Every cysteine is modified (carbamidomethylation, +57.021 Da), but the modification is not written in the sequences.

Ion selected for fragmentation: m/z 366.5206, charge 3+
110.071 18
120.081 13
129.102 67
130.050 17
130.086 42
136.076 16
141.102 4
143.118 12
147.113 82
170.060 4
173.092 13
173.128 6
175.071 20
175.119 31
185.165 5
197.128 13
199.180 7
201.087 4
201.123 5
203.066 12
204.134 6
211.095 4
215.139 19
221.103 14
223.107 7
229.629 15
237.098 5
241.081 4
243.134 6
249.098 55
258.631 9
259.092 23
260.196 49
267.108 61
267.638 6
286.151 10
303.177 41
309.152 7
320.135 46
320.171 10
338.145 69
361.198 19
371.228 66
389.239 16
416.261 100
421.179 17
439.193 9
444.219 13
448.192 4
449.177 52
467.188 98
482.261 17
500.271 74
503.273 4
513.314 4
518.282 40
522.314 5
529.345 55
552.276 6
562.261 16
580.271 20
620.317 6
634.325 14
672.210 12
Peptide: EHAELEELK, 99%
Monoisotopic mass: 1096.5401 Da
Bonds covered: 7 of 8
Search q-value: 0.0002
Protein's organism: Homo sapiens
Measured neutral mass: 1096.540 Da
Order not fixed by the main ion series: E1-H2
Ion assignments:
ion	m/z
b4	467.188
y1	147.113
y4-H2O	500.271
b3	338.145
y1-H2O	129.102
y3-H2O	371.228
b2	267.108
b2-H2O	249.098
b4-H2O	449.177
y2	260.196
b3-H2O	320.135
y1-NH3	130.086
y4	518.282
internal EE	259.092
b5	580.271
internal EL-CO	215.139
imm H	110.071
b5-H2O	562.261
y3	389.239
internal AE-CO	173.092
a4	439.193
internal EL	243.134
a5	552.276
internal AE	201.087
internal EE-H2O	241.081

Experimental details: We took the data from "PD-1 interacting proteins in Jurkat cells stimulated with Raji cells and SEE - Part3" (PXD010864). Taxon: Homo sapiens. The sample: strain: Jurkat T cells with Raji B cells; material: cell lysate; extract: Strep-Tactin affinity purification of PD-1 complexes. Digested with trypsin. The peptides were measured on Orbitrap Fusion Lumos. Fragments with a clear isotope pattern were recalculated as singly charged ions.